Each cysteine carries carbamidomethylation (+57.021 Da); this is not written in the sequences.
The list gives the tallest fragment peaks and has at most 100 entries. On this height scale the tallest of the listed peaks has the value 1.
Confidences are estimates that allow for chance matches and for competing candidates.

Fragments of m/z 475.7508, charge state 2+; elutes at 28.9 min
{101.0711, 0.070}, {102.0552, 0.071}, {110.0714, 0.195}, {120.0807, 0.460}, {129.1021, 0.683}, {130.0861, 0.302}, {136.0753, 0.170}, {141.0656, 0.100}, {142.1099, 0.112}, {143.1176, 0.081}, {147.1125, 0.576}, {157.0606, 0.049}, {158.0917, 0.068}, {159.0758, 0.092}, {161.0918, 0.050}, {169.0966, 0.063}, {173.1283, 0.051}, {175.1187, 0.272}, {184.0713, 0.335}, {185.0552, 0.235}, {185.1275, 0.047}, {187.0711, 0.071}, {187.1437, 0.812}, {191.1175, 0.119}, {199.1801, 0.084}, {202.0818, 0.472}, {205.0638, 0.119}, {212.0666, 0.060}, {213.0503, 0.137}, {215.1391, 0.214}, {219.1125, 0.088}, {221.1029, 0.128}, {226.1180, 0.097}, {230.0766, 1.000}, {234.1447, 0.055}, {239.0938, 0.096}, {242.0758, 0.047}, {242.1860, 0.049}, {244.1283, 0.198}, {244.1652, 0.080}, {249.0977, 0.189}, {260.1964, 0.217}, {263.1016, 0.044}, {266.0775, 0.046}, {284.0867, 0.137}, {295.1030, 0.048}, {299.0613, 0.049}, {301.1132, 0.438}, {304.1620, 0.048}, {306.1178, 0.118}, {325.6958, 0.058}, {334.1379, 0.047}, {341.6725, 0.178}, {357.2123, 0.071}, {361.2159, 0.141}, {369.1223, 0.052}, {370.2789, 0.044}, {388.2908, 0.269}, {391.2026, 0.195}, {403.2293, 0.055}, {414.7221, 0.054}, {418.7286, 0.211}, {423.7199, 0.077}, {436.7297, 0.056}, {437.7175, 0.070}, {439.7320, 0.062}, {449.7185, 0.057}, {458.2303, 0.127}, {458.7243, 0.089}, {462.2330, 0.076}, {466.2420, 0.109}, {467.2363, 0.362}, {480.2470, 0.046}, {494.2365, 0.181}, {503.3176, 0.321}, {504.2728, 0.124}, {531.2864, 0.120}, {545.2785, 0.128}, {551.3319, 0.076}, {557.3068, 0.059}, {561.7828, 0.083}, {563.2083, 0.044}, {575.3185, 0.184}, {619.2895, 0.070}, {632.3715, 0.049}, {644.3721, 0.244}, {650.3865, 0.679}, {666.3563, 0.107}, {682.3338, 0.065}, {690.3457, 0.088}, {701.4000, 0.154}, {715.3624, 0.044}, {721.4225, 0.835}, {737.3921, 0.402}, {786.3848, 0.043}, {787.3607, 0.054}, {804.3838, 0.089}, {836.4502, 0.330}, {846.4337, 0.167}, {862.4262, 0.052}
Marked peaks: {"147.1125": "y1", "260.1964": "y2", "388.2908": "y3", "503.3176": "y4", "650.3865": "y5", "325.6958": "y5^2", "721.4225": "y6", "361.2159": "y6^2", "836.4502": "y7", "418.7286": "y7^2", "230.0766": "b2", "301.1132": "b3", "563.2083": "b5", "804.3838": "b7", "129.1021": "y1-18", "130.0861": "y1-17", "242.1860": "y2-18", "370.2789": "y3-18", "632.3715": "y5-18", "212.0666": "b2-18", "213.0503": "b2-17", "284.0867": "b3-17", "787.3607": "b7-17", "202.0818": "a2", "467.2363": "precursor-17^2", "159.0758": "int(DA-28)", "187.0711": "int(DA)", "191.1175": "int(AF-28)", "219.1125": "int(AF)", "244.1283": "int(DK)", "263.1016": "int(FD)", "334.1379": "int(DAF)", "357.2123": "int(DKI)", "462.2330": "int(AFDK)", "120.0807": "immonium F"}
Best match: NDAFDKIK (99%)
Mods: none; Mass error: +0.2 ppm; Explained intensity: 53%; Bond coverage: 7 of 7; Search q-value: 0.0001; Order not shown by the fragments: none

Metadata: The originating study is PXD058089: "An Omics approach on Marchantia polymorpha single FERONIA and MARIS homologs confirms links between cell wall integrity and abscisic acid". The sample was obtained from Marchantia polymorpha. Sample conditions: run type: fraction series; material: thallus with rhizoids; pooled conditions: Tak-1, Tak-2, Mpfer-1, Mpmri-1; extract: strong cation exchange fractionation; fraction: SCX fraction 7. The protease used was trypsin. Spectra were recorded on Q Exactive Plus using HCD fragmentation.